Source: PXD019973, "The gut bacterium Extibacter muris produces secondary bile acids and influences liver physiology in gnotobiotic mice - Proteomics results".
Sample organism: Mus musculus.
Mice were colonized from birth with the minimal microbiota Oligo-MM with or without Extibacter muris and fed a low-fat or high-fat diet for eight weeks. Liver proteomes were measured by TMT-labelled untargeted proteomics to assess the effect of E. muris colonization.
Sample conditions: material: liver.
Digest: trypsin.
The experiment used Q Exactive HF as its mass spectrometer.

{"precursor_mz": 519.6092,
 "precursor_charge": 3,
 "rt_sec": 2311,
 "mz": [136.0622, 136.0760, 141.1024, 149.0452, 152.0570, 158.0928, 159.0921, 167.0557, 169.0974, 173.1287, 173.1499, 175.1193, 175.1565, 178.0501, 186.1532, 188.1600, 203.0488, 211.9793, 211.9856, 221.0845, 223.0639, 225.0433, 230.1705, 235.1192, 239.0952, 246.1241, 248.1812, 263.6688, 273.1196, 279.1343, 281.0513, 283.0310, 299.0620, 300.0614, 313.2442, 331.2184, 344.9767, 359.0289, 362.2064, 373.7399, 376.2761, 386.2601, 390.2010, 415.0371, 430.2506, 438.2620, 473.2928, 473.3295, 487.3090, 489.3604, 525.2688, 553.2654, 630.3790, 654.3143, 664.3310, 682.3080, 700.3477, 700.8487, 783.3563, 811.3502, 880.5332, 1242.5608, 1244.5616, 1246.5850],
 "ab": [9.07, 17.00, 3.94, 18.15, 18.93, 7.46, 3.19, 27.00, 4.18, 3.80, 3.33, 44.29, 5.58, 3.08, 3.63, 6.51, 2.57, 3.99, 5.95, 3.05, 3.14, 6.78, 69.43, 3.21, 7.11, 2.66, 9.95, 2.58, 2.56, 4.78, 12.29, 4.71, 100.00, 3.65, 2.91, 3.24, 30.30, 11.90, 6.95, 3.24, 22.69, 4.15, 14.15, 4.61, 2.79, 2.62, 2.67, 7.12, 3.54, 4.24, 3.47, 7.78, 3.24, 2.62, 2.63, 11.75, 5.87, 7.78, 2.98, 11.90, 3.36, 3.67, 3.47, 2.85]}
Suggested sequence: [+229.1629]-C[+57.0215]YEEVK[+229.1629]DR [confident]
Molecular formula: C61[13C]8H111N15[15N]2O21S | Error: -0.8 ppm | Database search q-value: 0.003 | Protein match: Cofilin-1 (Cfl1, P18760) | Location: 139-146 | Precursor neutral mass: 1555.806 Da | Specificity: one end was not made by the enzyme
Annotated peaks: 230.1705 = tag ion; 175.1193 = y1; 136.0760 = Imm-Y; 390.2010 = b1; 811.3502 = b4; 682.3080 = b3; 553.2654 = b2; 158.0928 = y1-NH3; 362.2064 = a1; 525.2688 = a2; 373.7399 = y4++; 630.3790 = y3-NH3; 783.3563 = a4; 438.2620 = y5++; 654.3143 = a3; 273.1196 = y2-NH3